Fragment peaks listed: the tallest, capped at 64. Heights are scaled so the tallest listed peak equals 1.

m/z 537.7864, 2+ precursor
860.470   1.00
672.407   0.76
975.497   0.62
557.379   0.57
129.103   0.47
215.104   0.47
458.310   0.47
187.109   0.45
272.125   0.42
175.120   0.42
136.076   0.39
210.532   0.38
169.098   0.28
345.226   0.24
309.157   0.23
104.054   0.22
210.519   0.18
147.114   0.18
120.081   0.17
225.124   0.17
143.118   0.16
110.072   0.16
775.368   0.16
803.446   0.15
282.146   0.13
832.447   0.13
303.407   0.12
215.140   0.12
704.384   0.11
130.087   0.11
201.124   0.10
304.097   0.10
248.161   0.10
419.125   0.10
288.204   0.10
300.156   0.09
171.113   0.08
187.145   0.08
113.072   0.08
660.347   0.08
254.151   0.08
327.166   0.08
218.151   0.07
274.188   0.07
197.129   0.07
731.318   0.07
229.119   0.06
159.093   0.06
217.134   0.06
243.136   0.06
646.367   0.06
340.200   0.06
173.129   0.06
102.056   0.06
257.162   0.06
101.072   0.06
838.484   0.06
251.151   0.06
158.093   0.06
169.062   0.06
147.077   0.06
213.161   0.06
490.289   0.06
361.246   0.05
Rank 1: VDGMDVLAVR - firm, 99%
Elemental formula: C45H79N13O15S; Error: +4.0 ppm; Matched intensity: 55%; Bond coverage: 9 of 9; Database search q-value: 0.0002; Observed mass: 1073.558 Da; Order not fixed by the main ion series: none
Fragment matches:
860.470   1.00 (y(8))
672.407   0.76 (y(6))
975.497   0.62 (y(9))
557.379   0.57 (y(5))
129.103   0.47 (unassigned)
215.104   0.47 (b(2))
458.310   0.47 (y(4))
187.109   0.45 (a(2))
272.125   0.42 (b(3))
175.120   0.42 (y(1))
136.076   0.39 (unassigned)
210.532   0.38 (unassigned)
169.098   0.28 (unassigned)
345.226   0.24 (y(3))
309.157   0.23 (unassigned)
104.054   0.22 (imm M)
210.519   0.18 (unassigned)
147.114   0.18 (unassigned)
120.081   0.17 (unassigned)
225.124   0.17 (unassigned)
143.118   0.16 (internal AV-CO)
110.072   0.16 (unassigned)
775.368   0.16 (unassigned)
803.446   0.15 (y(7))
282.146   0.13 (unassigned)
832.447   0.13 (unassigned)
303.407   0.12 (unassigned)
215.140   0.12 (unassigned)
704.384   0.11 (unassigned)
130.087   0.11 (unassigned)
201.124   0.10 (unassigned)
304.097   0.10 (internal DGM)
248.161   0.10 (unassigned)
419.125   0.10 (internal DGMD)
288.204   0.10 (unassigned)
300.156   0.09 (unassigned)
171.113   0.08 (internal AV)
187.145   0.08 (unassigned)
113.072   0.08 (unassigned)
660.347   0.08 (unassigned)
254.151   0.08 (unassigned)
327.166   0.08 (unassigned)
218.151   0.07 (unassigned)
274.188   0.07 (y(2))
197.129   0.07 (unassigned)
731.318   0.07 (unassigned)
229.119   0.06 (unassigned)
159.093   0.06 (unassigned)
217.134   0.06 (unassigned)
243.136   0.06 (unassigned)
646.367   0.06 (unassigned)
340.200   0.06 (unassigned)
173.129   0.06 (unassigned)
102.056   0.06 (unassigned)
257.162   0.06 (y(2)-NH3)
101.072   0.06 (unassigned)
838.484   0.06 (unassigned)
251.151   0.06 (unassigned)
158.093   0.06 (y(1)-NH3)
169.062   0.06 (unassigned)
147.077   0.06 (unassigned)
213.161   0.06 (internal VL)
490.289   0.06 (unassigned)
361.246   0.05 (unassigned)

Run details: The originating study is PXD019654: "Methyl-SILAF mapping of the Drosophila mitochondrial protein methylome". Derived from Drosophila melanogaster. Protein digestion was performed with trypsin. Spectra were acquired by HCD fragmentation.